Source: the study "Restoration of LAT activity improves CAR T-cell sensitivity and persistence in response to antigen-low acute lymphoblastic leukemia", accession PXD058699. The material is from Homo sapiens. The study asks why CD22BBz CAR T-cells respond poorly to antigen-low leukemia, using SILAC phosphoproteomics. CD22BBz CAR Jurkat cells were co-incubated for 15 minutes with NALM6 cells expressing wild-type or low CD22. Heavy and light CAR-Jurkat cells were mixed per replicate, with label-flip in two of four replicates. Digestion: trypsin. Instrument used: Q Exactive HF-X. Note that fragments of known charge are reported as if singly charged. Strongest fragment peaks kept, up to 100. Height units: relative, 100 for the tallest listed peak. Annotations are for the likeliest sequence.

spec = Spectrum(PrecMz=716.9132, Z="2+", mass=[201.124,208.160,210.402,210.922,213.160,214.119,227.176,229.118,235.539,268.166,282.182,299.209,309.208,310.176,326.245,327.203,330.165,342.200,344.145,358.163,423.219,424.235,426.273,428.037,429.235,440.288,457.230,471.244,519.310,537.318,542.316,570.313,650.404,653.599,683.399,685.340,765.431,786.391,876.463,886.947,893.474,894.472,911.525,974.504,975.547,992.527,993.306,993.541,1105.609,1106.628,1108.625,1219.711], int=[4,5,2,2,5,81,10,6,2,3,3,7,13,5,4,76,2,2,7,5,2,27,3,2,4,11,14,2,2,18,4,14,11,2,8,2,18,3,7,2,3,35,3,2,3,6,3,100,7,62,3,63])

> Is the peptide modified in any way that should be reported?
Modified: yes (a SILAC label on K13).

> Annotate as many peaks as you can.
int(VE-CO) 201.124; y_2 208.160; int(VL) 213.160; b_2 214.119; int(LI) 227.176; int(VE) 229.118; a_3 299.209; y_3 309.208; b_3-NH3 310.176; int(VLI) 326.245; b_3 327.203; int(IDT) 330.165; int(IVE) 342.200; int(VED) 344.145; int(EDI) 358.163; y_4 424.235; b_4 440.288; int(IVED) 457.230; int(EDII) 471.244; y_5-H2O 519.310; y_5 537.318; y_6 650.404; y_7 765.431; y_8-H2O 876.463; y_8 894.472; y_9 993.541; y_10 1106.628; y_11 1219.711

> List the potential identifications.
NVLIVEDIIDTGK[Label:2H(4)]
Assignment confidence: confident, 99%